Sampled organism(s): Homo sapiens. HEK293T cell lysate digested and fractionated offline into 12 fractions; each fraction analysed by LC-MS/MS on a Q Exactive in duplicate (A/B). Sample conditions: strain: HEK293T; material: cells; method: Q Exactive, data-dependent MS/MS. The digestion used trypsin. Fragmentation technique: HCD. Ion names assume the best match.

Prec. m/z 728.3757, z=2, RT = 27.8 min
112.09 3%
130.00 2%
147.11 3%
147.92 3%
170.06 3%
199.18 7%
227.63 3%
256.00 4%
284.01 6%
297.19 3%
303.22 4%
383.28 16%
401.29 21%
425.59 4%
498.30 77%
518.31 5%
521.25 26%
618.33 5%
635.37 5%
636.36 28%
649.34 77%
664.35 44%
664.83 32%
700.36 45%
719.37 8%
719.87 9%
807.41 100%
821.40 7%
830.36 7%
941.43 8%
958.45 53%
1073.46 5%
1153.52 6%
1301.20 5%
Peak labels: R-NH3 immonium 112.09, y1 147.11, a2 199.18, y2 303.22, b3 383.28, b4 498.30, y4 518.31, b5-NH3 618.33, b5 635.37, y5 649.34, prec-H2O^2 719.37, prec-NH3^2 719.87, b7 807.41, y7 821.40, y8-NH3 941.43, y8 958.45
Sequence: IIRDHGDMTNRK (99%)
Calculated monoisotopic mass: 1454.7412 Da
Mass error: -3.0 ppm
Intensity explained: 61%
Backbone bonds with an ion: 7 of 11
From protein: Pre-mRNA-processing-splicing factor 8 (PRPF8, Q6P2Q9)
Stretches of unproven order: I1-R3, G6-D7, T9-N10